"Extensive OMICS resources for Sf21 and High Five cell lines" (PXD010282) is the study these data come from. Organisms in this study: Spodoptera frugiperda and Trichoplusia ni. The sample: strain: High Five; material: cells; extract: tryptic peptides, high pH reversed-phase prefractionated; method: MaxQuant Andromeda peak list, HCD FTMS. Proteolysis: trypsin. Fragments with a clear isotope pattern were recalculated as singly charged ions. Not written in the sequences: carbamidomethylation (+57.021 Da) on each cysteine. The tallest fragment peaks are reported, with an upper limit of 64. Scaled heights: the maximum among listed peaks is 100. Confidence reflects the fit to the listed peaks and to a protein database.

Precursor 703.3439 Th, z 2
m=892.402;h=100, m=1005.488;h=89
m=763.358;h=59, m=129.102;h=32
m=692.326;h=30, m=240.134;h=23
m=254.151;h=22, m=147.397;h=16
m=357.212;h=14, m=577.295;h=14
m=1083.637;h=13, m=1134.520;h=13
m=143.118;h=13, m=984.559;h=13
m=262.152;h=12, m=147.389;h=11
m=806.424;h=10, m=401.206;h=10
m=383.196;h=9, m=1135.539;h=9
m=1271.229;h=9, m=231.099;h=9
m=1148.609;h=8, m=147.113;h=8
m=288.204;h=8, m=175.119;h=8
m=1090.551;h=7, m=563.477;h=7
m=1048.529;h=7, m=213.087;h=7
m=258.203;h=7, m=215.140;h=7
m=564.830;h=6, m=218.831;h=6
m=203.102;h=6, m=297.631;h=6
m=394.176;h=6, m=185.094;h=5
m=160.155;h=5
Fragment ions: 175.12 (y(1)) | 262.15 (y(2)) | 577.30 (y(5)) | 692.33 (y(6)) | 763.36 (y(7)) | 892.40 (y(8)) | 1005.49 (y(9)) | 1134.52 (y(10)) | 401.21 (b(4)) | 254.15 (b(3)-H2O) | 383.20 (b(4)-H2O) | 143.12 (a(2)) | 203.10 (internal-TE-CO) | 213.09 (internal-TE-H2O) | 215.14 (internal-LT) | 231.10 (internal-TE)
Matches: {"GLTELEAN[Deamidated]SVESR": "99%"}
Mods: deamidation on N8
Explained intensity: 63%
Cleavages seen: 8 of 12
Measured neutral mass: 1404.673 Da
Stretches of unproven order: G1-T3, S9-E11